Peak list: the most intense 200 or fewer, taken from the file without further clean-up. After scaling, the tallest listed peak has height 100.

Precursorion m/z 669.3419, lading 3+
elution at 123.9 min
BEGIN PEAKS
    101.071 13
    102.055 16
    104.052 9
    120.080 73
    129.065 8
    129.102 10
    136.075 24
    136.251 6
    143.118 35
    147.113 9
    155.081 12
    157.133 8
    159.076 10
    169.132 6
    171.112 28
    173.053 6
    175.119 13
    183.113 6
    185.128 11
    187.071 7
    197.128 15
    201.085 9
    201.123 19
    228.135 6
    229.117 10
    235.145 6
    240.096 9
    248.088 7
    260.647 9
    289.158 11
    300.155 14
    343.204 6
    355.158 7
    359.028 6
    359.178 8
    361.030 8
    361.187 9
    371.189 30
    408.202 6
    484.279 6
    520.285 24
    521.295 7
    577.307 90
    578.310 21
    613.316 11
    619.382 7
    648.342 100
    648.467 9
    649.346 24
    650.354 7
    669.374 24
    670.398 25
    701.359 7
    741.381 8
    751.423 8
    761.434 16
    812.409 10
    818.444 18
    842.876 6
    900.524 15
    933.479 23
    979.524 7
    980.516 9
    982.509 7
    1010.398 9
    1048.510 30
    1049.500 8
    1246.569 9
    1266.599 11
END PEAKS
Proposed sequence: GLEALEQAFDNGLAGPFTR
Certainty: fairly high, 90%
Formula: C89H136N24O29
Theoretical neutral mass: 2004.9905 Da
Precursor mass error: +6.7 ppm
Share of listed intensity explained: 59%
Bond coverage: 13 of 18
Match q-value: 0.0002
Measured neutral mass: 2005.004 Da
Residues whose order the peaks leave open: G1-L2, F9-N11, P16-T18
Peak labels: 175.12 is y1+, 520.29 is y4+, 260.65 is y4++, 577.31 is y5+, 289.16 is y5++, 648.34 is y6+, 761.43 is y7+, 818.44 is y8+, 171.11 is b2+, 300.16 is b3+, 371.19 is b4+, 484.28 is b5+, 613.32 is b6+, 741.38 is b7+, 812.41 is b8+, 143.12 is a2+, 129.07 is int AG, 155.08 is int GP, 157.13 is int AL-CO, 185.13 is int AL, 201.09 is int EA, 101.07 is Imm-Q, 102.06 is Imm-E, 120.08 is Imm-F, 578.31 is y5+ iso1, 649.35 is y6+ iso1, 650.35 is y6+ iso2

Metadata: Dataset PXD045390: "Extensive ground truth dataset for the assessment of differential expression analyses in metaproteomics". The digestion used trypsin. Fragmentation was carried out by HCD, with Orbitrap Exploris 480 as the instrument.